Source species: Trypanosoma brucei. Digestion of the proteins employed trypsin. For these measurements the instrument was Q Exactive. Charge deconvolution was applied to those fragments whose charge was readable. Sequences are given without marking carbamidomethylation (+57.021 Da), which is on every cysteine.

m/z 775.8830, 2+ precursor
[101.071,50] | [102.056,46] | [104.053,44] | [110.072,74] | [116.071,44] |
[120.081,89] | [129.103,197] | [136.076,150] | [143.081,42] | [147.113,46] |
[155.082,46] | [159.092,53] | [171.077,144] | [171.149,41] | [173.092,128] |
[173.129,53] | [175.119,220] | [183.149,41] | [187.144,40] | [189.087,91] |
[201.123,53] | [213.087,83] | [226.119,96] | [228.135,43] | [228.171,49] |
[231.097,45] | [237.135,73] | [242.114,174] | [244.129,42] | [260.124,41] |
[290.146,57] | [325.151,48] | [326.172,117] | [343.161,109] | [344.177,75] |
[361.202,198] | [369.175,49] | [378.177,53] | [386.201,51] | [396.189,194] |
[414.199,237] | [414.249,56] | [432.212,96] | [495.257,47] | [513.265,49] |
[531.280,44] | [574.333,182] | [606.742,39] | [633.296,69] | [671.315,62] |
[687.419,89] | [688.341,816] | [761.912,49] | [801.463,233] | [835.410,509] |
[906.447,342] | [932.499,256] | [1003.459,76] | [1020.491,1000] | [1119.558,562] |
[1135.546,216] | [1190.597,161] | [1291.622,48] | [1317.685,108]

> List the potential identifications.
#1 STATAVNAFPTEWR, 99%

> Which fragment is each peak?
- 102.06: imm. E
- 120.08: imm. F
- 155.08: TA-H2O internal
- 159.09: imm. W
- 171.08: b2-H2O
- 173.09: TA internal
- 175.12: y1
- 189.09: b2
- 213.09: TE-H2O internal
- 226.12: ATA-H2O internal
- 231.10: TE internal
- 242.11: b3-H2O
- 244.13: ATA internal
- 260.12: b3
- 343.16: b4-H2O
- 361.20: y2
- 386.20: TAVN internal
- 414.20: b5-H2O
- 432.21: b5
- 513.27: b6-H2O
- 531.28: b6
- 671.32: y5-NH3
- 688.34: y5
- 835.41: y6
- 906.45: y7
- 1003.46: y8-NH3
- 1020.49: y8
- 1119.56: y9
- 1190.60: y10

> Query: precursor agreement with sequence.
Calculated m/z 775.8835 implies an error of -0.7 ppm.

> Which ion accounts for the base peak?
The ion at m/z 1020.491 is y8, corresponding to the last 8 residues (NAFPTEWR), charge 1+.